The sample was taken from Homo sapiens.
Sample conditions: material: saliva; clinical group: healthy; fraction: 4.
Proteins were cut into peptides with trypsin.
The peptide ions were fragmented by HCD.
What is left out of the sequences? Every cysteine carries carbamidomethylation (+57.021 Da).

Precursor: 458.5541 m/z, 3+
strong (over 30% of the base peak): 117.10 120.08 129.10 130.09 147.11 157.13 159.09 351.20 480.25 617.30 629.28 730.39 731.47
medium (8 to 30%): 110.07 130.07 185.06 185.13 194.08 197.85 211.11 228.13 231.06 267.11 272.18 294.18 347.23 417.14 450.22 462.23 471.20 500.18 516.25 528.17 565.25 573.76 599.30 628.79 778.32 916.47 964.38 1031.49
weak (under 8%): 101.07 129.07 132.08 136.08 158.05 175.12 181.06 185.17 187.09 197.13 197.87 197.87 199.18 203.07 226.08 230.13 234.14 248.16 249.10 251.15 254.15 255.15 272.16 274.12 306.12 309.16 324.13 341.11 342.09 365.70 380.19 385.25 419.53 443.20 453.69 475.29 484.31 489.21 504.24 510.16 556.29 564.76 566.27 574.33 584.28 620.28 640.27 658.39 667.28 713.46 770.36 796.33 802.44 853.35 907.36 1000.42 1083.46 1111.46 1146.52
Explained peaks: 147.11 = y1 +K; 294.18 = y2 +F; 351.20 = y3 +G; 480.25 = y4 +E; 617.30 = y5 +H; 309.16 = y5++; 730.39 = y6 +L; 365.70 = y6++; 916.47 = y7 +W; 1031.49 = y8 +D; 516.25 = y8++; 1146.52 = y9 +N(deam); 573.76 = y9++; 228.13 = b2 +VQ; 129.10 = y1-H2O; 130.09 = y1-NH3; 462.23 = y4-H2O; 599.30 = y5-H2O; 450.22 = y7-NH3++; 564.76 = y9-H2O++; 565.25 = y9-NH3++; 628.79 = y10-H2O++; 629.28 = y10-NH3++; 211.11 = b2-NH3; 203.07 = int(N(deam)D-CO); 231.06 = int(N(deam)D); 249.10 = int(HE-H2O); 251.15 = int(LH); 267.11 = int(HE); 306.12 = int(HEG-H2O); 324.13 = int(HEG); 380.19 = int(LHE); 417.14 = int(N(deam)DW); 471.20 = int(HEGF); 566.27 = int(WLHE); 101.07 = immonium Q; 110.07 = immonium H; 120.08 = immonium F; 159.09 = immonium W
Peptide call: VQN(deam)DWLHEGFK
Est. probability: 99%
Elemental formula: C63H88N16O19 | Calculated monoisotopic mass: 1372.6412 Da | Error: -0.5 ppm | Intensity explained: 63% | Bonds covered: 9 of 10 | Protein's organism: Homo sapiens | Precursor neutral mass: 1372.640 Da